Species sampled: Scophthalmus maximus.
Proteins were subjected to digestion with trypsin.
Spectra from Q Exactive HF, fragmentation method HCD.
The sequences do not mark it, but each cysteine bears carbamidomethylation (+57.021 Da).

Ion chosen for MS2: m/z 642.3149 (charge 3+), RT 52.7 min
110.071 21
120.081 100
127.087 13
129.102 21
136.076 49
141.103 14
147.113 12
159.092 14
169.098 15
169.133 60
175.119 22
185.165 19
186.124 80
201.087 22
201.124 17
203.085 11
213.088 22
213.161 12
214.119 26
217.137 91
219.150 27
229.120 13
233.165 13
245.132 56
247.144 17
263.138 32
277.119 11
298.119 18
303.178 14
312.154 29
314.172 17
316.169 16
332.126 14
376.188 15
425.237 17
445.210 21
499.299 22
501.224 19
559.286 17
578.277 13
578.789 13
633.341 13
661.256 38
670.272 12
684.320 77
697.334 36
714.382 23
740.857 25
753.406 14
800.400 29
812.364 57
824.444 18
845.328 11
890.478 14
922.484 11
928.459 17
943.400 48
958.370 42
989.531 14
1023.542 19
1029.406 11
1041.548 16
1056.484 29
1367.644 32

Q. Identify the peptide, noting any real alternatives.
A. IMAELPDVLMN[Deamidated]GHAEQR (confident)

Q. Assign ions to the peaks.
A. 175.12: y_1, 303.18: y_2, 697.33: y_6, 812.36: y_7, 943.40: y_8, 1056.48: y_9, 578.28: y_10²⁺, 1367.64: y_12, 684.32: y_12²⁺, 740.86: y_13²⁺, 245.13: b_2, 316.17: b_3, 445.21: b_4, 312.15: y_5-NH3²⁺, 217.14: a_2, 314.17: int(AEL), 332.13: int(MAE), 425.24: int(LPDV), 110.07: immonium H

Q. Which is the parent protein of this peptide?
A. Cysteine desulfurase (SMAX5B_002787, A0A2U9BF05), residues 325 to 341; the same sequence is also encoded elsewhere (other genes: 2).

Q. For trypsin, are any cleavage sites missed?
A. None were missed.